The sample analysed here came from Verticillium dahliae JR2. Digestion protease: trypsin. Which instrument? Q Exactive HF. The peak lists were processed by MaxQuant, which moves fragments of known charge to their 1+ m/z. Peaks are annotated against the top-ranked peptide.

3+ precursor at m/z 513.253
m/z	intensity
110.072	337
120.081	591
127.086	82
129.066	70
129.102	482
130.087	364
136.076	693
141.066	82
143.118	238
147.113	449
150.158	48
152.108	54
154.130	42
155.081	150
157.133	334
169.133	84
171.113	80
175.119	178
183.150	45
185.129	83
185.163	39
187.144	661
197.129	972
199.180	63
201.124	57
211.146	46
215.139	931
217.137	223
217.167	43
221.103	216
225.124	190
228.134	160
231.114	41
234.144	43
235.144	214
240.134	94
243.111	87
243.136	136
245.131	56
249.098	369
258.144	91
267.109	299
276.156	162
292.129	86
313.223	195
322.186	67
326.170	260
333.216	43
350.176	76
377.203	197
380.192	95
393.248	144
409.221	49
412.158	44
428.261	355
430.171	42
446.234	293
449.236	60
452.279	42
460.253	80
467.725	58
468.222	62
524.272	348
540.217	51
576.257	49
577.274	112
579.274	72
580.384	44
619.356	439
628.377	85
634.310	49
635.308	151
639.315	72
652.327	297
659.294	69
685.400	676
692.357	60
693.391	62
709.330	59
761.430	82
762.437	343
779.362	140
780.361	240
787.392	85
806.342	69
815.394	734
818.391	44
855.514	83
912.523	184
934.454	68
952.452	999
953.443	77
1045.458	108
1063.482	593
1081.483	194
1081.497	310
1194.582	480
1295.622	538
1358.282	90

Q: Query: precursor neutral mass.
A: M = (m/z − 1.00728) × 3 = 1536.737 Da.

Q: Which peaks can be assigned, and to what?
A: 110.072: imm H, 120.081: imm F, 129.102: y1-H2O+, 130.087: y1-NH3+, 136.076: imm Y, 147.113: y1+, 215.139: a2+, 225.124: b2-H2O+, 243.136: b2+, 249.098: internal-EH-H2O, 258.144: y2-H2O+, 267.109: internal-EH, 276.156: y2+, 292.129: internal-YQ, 326.170: b3-H2O+, 377.203: y3+, 380.192: internal-LEH, 430.171: internal-EHY, 467.725: y7-H2O++, 468.222: y7-NH3++, 524.272: y4+, 576.257: internal-HYQF, 635.308: y5-NH3+, 639.315: y10-H2O++, 652.327: y5+, 815.394: y6+, 952.452: y7+, 1063.482: y8-H2O+, 1081.497: y8+, 1194.582: y9+, 1295.622: y10+

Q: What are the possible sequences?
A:
- ELTLEHYQFTEK (prob. 90%)

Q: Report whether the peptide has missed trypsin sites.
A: No.

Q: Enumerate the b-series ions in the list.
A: b2.

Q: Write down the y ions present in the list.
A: y1, y2, y3, y4, y5, y6, y7, y8, y9 and y10.

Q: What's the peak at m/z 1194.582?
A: The peak at m/z 1194.582 is the ion y9+, which here means the last 9 residues (LEHYQFTEK), charge 1+.